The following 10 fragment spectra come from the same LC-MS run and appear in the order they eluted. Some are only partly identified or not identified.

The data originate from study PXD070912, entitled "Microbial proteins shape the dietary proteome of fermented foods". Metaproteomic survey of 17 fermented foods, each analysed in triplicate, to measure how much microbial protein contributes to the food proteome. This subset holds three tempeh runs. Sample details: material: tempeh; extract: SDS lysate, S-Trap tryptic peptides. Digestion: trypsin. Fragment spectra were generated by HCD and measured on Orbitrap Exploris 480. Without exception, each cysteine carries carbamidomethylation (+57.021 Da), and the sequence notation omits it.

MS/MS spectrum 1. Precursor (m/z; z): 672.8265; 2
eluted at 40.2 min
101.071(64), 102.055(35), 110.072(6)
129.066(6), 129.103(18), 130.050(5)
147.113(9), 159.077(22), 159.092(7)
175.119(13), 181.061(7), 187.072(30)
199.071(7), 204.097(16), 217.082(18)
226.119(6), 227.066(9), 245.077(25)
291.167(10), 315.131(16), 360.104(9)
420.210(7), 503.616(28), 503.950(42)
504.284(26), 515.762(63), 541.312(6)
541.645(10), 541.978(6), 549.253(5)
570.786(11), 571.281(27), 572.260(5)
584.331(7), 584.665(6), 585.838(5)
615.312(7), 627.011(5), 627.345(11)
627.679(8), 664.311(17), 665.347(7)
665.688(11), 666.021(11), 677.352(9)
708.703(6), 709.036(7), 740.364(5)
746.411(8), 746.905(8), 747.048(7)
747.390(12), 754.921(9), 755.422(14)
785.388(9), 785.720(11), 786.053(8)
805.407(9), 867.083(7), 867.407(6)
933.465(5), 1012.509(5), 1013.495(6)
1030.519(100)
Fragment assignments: imm. Q at 101.071, imm. E at 102.055, y1-H2O at 129.103, y1 at 147.113, a2 at 159.077, b2 at 187.072, y3 at 291.167, b3 at 315.131, y4 at 420.210, y9(2+) at 515.762, y5 at 549.253, y10-H2O(2+) at 570.786, y10-NH3(2+) at 571.281, y11(2+) at 615.312, precursor-NH3(2+) at 664.311, y6 at 677.352, y7 at 805.407, y8 at 933.465, y9-H2O at 1012.509, y9-NH3 at 1013.495, y9 at 1030.519
Candidates:
1. DAQPQQKEEGSK [0.99]
Mass error: +5.0 ppm; Precursor neutral mass: 1343.638 Da; Specificity: one end was not made by the enzyme; Order not fixed by the main ion series: G10-S11

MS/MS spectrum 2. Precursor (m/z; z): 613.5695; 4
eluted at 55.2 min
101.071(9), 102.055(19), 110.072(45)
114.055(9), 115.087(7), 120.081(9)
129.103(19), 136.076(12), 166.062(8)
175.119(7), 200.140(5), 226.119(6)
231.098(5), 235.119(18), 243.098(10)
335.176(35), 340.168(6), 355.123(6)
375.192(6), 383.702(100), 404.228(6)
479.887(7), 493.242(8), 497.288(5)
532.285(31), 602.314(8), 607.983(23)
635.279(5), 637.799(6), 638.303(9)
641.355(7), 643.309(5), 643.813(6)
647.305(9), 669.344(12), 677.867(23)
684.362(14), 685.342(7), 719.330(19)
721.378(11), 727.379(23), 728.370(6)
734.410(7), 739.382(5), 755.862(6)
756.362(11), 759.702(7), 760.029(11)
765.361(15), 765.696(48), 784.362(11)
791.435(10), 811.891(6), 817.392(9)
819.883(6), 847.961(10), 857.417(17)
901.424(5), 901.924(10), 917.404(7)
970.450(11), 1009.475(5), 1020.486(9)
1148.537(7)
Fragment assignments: imm. E at 102.055, imm. H at 110.072, y1 at 175.119, y4-H2O at 497.288, y16(3+) at 641.355, y17(3+) at 684.362, y18(3+) at 727.379, b7 at 756.362, y14(2+) at 847.961
Candidates:
1. NGVEENICTLKLHENIARPSR selected as M+1 [0.20]
2. N[+0.9840]GVEENICTLKLHENIARPSR [0.15]
Either deamidation, or the instrument picked a heavier isotope.
Precursor neutral mass: 2450.249 Da (M+1 peak)

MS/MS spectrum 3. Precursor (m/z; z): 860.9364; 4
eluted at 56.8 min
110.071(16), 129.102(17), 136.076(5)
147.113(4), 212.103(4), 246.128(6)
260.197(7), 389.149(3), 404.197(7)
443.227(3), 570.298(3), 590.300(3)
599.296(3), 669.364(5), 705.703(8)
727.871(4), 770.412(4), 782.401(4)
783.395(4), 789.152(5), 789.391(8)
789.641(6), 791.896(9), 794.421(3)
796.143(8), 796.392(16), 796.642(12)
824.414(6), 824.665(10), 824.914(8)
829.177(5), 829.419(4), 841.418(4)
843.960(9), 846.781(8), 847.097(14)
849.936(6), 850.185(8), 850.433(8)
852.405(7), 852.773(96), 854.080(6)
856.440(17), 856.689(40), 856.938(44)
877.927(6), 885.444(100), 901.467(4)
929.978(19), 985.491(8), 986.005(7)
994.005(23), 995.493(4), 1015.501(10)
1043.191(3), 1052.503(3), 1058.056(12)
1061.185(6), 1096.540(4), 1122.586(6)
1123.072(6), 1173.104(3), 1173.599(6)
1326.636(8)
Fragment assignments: imm. H at 110.071, y1-H2O at 129.102, imm. Y at 136.076, y1 at 147.113, internal PN at 212.103, y2 at 260.197, b9(2+) at 443.227, b6 at 570.298, b12-H2O(2+) at 590.300, b12(2+) at 599.296, b7 at 669.364, y18(3+) at 705.703, b14(2+) at 727.871, b8 at 770.412, y20(3+) at 782.401, b15-NH3(2+) at 783.395, b15(2+) at 791.896, y13(2+) at 794.421, y14(2+) at 843.960, y22(3+) at 852.773, precursor-H2O(4+) at 856.440, precursor-NH3(4+) at 856.689, precursor-NH3(4+) isotope at 856.938, b17(2+) at 877.927, b9 at 885.444, y15(2+) at 901.467, y16(2+) at 929.978, y17-NH3(2+) at 985.491, y17(2+) at 994.005, b28(3+) at 1015.501, y18(2+) at 1058.056, b29(3+) at 1061.185, b11 at 1096.540, y19(2+) at 1122.586, y20(2+) at 1173.104, y20(2+) isotope at 1173.599, b13 at 1326.636
Candidates:
1. TGRGPTVTDPNTEKQGDVFYVPRDENLGHLK [0.75]
Precursor neutral mass: 3439.716 Da

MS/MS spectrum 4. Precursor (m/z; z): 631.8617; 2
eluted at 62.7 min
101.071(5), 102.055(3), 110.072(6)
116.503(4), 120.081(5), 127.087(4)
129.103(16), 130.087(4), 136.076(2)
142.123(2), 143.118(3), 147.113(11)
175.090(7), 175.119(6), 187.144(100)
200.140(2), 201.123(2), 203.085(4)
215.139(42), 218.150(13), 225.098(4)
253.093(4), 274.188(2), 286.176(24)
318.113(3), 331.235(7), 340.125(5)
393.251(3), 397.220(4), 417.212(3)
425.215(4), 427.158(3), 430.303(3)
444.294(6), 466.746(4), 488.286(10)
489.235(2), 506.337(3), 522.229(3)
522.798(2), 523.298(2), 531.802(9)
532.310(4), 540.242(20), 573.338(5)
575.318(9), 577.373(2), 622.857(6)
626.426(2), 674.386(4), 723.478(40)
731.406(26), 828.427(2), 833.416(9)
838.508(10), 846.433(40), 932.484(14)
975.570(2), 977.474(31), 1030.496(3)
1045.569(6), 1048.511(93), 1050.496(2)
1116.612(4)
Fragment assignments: imm. H at 110.072, y1-H2O at 129.103, y1-NH3 at 130.087, y1 at 147.113, y2-H2O at 200.140, b2 at 201.123, y2 at 218.150, y3 at 331.235, internal SHD at 340.125, internal PPVV at 393.251, a4 at 397.220, b8(2+) at 417.212, b4 at 425.215, internal SSHD at 427.158, y4 at 430.303, b9(2+) at 466.746, y9(2+) at 488.286, internal PPVVL at 506.337, b5-H2O at 522.229, y10-H2O(2+) at 522.798, y10-H2O(2+) isotope at 523.298, y10(2+) at 531.802, b5 at 540.242, y11(2+) at 575.318, internal PPVVLA at 577.373, precursor-H2O(2+) at 622.857, y6 at 626.426, y7 at 723.478, b8 at 833.416, y8 at 838.508, b9 at 932.484, y9 at 975.570, b10 at 1045.569, b11 at 1116.612
Candidates:
1. LSSHDPPVVLAK [0.99]
Mass error: +4.6 ppm; Precursor neutral mass: 1261.709 Da; Specificity: one end was not made by the enzyme; Order not fixed by the main ion series: P7-V8

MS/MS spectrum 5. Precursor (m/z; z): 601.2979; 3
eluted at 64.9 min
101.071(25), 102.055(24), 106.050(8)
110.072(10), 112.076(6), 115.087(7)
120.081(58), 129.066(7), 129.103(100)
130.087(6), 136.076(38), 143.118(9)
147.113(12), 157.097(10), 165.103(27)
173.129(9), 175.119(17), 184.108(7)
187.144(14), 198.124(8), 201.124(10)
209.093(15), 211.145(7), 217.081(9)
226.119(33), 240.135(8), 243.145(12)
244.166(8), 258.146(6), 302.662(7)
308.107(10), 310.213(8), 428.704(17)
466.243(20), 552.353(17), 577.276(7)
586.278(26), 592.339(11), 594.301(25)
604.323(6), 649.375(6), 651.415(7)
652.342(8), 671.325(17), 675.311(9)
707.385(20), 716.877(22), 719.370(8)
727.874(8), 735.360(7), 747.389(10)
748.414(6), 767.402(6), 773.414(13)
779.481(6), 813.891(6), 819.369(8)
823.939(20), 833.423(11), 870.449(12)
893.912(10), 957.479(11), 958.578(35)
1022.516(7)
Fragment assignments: imm. Q at 101.071, imm. E at 102.055, imm. F at 120.081, imm. Y at 136.076, a2 at 173.129, y1 at 175.119, b2 at 201.124, y4 at 466.243, y5-NH3 at 577.276, y5 at 594.301, y6 at 707.385, y7 at 870.449, y8 at 957.479
Candidates:
1. LSSTEAQQSYLQGFSR [0.90]
Mass error: +4.2 ppm; Precursor neutral mass: 1800.872 Da; Specificity: one end was not made by the enzyme; Order not fixed by the main ion series: L1-S2, S3-Q8, G13-S15

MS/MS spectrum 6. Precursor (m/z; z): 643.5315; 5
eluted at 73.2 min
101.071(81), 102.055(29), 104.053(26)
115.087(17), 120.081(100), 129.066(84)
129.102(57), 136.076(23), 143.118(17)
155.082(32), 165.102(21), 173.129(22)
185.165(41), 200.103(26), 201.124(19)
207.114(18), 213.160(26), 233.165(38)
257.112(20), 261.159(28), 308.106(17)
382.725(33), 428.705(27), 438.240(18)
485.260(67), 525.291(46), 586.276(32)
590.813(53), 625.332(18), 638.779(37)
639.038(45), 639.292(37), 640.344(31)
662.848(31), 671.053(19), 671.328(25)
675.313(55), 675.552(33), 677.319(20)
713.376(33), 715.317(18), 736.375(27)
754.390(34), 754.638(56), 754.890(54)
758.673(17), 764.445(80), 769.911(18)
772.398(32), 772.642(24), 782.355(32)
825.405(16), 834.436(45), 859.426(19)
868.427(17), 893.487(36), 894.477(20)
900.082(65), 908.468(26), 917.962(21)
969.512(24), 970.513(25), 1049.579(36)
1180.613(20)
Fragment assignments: a2 at 101.071, imm. E at 102.055, imm. M at 104.053, imm. F at 120.081, b2 at 129.066, b3 at 200.103, y6(2+) at 382.725, y7-H2O(2+) at 438.240, y9(2+) at 525.291, y10(2+) at 590.813, y11(2+) at 640.344, b16(2+) at 736.375, y6 at 764.445, y14(2+) at 769.911, y7 at 893.487, y26(3+) at 908.468, y9 at 1049.579, y10 at 1180.613
Candidates:
1. GAAPGHANTLGRPGVN[+0.9840]FGGTTVMGVEPLHELR [0.40]
2. GAAPGHAN[+0.9840]TLGRPGVNFGGTTVMGVEPLHELR [0.35]
The site of the modification is ambiguous.
Precursor neutral mass: 3212.621 Da

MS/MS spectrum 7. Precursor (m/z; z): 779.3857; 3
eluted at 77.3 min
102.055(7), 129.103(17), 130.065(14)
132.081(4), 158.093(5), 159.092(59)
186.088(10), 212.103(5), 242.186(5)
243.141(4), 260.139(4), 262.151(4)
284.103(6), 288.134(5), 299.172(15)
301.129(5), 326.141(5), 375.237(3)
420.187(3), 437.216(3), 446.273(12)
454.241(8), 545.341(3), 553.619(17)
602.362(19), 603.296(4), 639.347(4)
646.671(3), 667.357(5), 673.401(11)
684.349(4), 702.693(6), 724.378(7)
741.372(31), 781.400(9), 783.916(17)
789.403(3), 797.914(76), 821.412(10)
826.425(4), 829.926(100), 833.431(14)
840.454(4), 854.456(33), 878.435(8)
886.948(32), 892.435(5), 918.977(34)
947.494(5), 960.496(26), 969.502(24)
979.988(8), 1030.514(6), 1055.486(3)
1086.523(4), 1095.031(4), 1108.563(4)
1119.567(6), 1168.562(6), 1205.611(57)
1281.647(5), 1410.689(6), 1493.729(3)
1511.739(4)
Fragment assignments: nothing assigned
Candidates: not identified
Precursor neutral mass: 2335.135 Da

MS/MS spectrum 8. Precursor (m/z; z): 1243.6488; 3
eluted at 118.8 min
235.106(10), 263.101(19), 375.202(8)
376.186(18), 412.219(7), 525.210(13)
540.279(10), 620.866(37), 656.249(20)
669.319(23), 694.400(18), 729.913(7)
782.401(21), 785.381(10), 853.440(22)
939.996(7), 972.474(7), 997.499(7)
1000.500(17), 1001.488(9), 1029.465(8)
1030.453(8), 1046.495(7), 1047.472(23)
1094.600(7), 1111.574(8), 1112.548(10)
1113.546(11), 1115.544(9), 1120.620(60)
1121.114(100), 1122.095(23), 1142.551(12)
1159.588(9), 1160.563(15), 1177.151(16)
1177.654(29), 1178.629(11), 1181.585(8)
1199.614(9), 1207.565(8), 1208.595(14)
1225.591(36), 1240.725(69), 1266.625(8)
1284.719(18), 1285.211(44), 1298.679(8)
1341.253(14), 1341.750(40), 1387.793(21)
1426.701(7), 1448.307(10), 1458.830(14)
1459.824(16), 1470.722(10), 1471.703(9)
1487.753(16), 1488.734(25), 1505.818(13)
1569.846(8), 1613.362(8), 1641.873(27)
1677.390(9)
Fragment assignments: a2 at 235.106, b2 at 263.101, b3 at 376.186, internal PSQV at 412.219, y12(2+) at 620.866, y13(2+) at 694.400, y14(2+) at 729.913, b10-H2O at 1029.465, b10-NH3 at 1030.453, b10 at 1047.472, y21(2+) at 1121.114, b11-H2O at 1142.551, b11 at 1160.563, y22(2+) at 1177.654, y12 at 1240.725, y24(2+) at 1285.211, y25(2+) at 1341.750, y13 at 1387.793, y27(2+) at 1448.307, y14 at 1458.830, y14 isotope at 1459.824, b14-H2O at 1470.722, b14-NH3 at 1471.703, b14 at 1488.734, y28(2+) at 1505.818, y29(2+) at 1569.846, y30(2+) at 1613.362, y31(2+) at 1641.873, y32(2+) at 1677.390
Candidates:
1. N[+0.9840]FLAGSQDNVISQIPSQVQ[+0.9840]ELAFPGSAQAVEKLLK [0.45]
2. N[+0.9840]FLAGSQDNVISQIPSQ[+0.9840]VQELAFPGSAQAVEKLLK [0.45]
The site of the modification is ambiguous.
Precursor neutral mass: 3727.925 Da

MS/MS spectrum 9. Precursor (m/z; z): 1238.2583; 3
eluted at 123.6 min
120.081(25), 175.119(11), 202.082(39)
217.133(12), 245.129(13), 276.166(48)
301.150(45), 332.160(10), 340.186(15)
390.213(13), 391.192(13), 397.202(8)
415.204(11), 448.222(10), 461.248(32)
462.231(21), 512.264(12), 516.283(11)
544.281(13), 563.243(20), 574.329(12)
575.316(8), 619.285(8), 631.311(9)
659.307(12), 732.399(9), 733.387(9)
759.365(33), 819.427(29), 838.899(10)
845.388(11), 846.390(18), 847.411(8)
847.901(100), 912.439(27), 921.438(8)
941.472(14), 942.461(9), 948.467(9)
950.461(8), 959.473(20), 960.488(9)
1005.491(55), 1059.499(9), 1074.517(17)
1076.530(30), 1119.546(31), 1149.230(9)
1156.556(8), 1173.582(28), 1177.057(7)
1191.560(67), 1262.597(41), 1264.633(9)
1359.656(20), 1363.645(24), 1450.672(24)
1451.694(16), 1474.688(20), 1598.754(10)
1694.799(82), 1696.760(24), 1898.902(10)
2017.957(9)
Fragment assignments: imm. F at 120.081, y1 at 175.119, b2 at 202.082, internal FP-CO at 217.133, internal FP at 245.129, y2 at 276.166, b3 at 301.150, internal PFS at 332.160, internal PLE at 340.186, y3 at 390.213, b4 at 448.222, y4 at 461.248, b5 at 563.243, y5 at 574.329, y7 at 732.399, b7 at 759.365, y8 at 819.427, y17-H2O(2+) at 838.899, b8 at 846.390, y17(2+) at 847.901, y18-H2O(2+) at 912.439, y18(2+) at 921.438, b9-H2O at 941.472, b9-NH3 at 942.461, y9 at 948.467, b9 at 959.473, y10 at 1005.491, y11-NH3 at 1059.499, b10 at 1074.517, y11 at 1076.530, y22(2+) at 1119.546, b11-NH3 at 1156.556, b11 at 1173.582, y23(2+) at 1177.057, y12 at 1191.560, y13 at 1262.597, b12 at 1359.656, y14 at 1363.645, y15 at 1450.672, b13 at 1474.688, y17 at 1694.799, y19 at 1898.902, b18 at 2017.957
Candidates:
1. SNVFDPVSLDVWDPLEGFPFSTAN[+0.9840]AGESSAIANTR selected as M+1 [0.90]
Precursor neutral mass: 3711.753 Da (M+1 peak); Order not fixed by the main ion series: S1-N2, P6-V7, P14-E16, P19-F20, S29-A30

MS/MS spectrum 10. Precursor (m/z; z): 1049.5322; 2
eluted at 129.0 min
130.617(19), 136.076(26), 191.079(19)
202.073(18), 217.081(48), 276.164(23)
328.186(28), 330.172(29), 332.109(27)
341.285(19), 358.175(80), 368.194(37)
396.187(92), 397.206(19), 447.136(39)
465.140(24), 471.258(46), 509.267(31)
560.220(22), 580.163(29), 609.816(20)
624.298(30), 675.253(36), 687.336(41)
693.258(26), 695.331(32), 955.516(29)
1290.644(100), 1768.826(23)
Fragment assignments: y2 at 276.164, internal VLD at 328.186, b5 at 396.187, b6 at 509.267, b7 at 624.298, b8 at 695.331, y12 at 1290.644
Candidates:
1. Q[-17.0265]AGGVLDAIGETIAEIAETTR [0.35]
Precursor neutral mass: 2097.050 Da